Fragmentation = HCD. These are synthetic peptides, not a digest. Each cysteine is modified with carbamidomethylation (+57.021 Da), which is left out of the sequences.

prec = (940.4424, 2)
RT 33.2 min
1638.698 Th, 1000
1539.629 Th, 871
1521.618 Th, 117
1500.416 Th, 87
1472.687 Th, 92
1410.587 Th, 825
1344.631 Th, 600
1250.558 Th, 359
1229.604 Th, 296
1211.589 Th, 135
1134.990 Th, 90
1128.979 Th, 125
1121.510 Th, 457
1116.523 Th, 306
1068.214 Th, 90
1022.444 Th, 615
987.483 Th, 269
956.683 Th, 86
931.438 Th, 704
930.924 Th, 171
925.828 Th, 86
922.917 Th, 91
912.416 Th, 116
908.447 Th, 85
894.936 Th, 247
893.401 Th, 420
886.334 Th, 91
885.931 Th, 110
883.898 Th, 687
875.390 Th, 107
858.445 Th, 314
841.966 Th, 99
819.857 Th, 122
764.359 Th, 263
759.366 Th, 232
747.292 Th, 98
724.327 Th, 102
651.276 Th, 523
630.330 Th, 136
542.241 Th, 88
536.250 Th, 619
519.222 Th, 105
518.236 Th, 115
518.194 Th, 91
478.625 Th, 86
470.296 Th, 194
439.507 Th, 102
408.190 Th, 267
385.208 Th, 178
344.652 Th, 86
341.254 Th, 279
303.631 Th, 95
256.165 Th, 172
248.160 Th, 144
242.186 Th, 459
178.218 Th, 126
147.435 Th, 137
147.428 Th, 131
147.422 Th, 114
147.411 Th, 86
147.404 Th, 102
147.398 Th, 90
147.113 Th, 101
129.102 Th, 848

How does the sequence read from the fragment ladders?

Precursor (2+) at m/z 940.4424: neutral mass 1878.870 Da.

y series, read from the C-terminus, starting from water plus a proton (19.018):
y1 147.113: +128.095 = K
y2 248.160: +101.047 = T
y3 408.190: +160.030 = C(+57.02)
y4 536.250: +128.060 = Q
y5 651.276: +115.026 = D
y6 764.359: +113.083 = L/I
y7 893.401: +129.042 = E
y8 1022.444: +129.043 = E
y9 1121.510: +99.066 = V
y10 1250.558: +129.048 = E
y11 1410.587: +160.029 = C(+57.02)
y12 1539.629: +129.042 = E
y13 1638.698: +99.069 = V
From the final y ion to the full peptide (MH+): 241.18 = a gap that could be K + L/I

Starting from a proton (1.007), the b series reads from the N-terminus:
b2 242.186: +241.179 = a gap that could be K + L/I
b3 341.254: +99.068 = V
b4 470.296: +129.042 = E
b5 630.330: +160.034 = C(+57.02)
b6 759.366: +129.036 = E
b7 858.445: +99.079 = V
b8 987.483: +129.038 = E
b9 1116.523: +129.040 = E
b10 1229.604: +113.081 = L/I
b11 1344.631: +115.027 = D
b12 1472.687: +128.056 = Q
How far from the last b ion to MH+ minus water? 389.18 = unidentified residues

Sequence with mass gaps: (241.179 Da)VECEVEELDQCTK. I and L are not distinguished.

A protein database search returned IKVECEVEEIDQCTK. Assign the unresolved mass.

241.179: IK, 241.179 by calculation
The peptide's calculated mass is 1878.870 Da.

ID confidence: confident
Interpreted peaks: 129.10 is y1-H2O | 147.11 is y1 | 242.19 is b2 | 248.16 is y2 | 341.25 is b3 | 408.19 is y3 | 470.30 is b4 | 518.19 is int(VECE) | 518.24 is y4-H2O | 519.22 is y4-NH3 | 536.25 is y4 | 630.33 is b5 | 651.28 is y5 | 759.37 is b6 | 764.36 is y6 | 819.86 is y13 2+ | 858.45 is b7 | 875.39 is y7-H2O | 883.90 is y14 2+ | 893.40 is y7 | 931.44 is parent-H2O 2+ | 987.48 is b8 | 1022.44 is y8 | 1116.52 is b9 | 1121.51 is y9 | 1211.59 is b10-H2O | 1229.60 is b10 | 1250.56 is y10 | 1344.63 is b11 | 1410.59 is y11 | 1472.69 is b12 | 1521.62 is y12-H2O | 1539.63 is y12 | 1638.70 is y13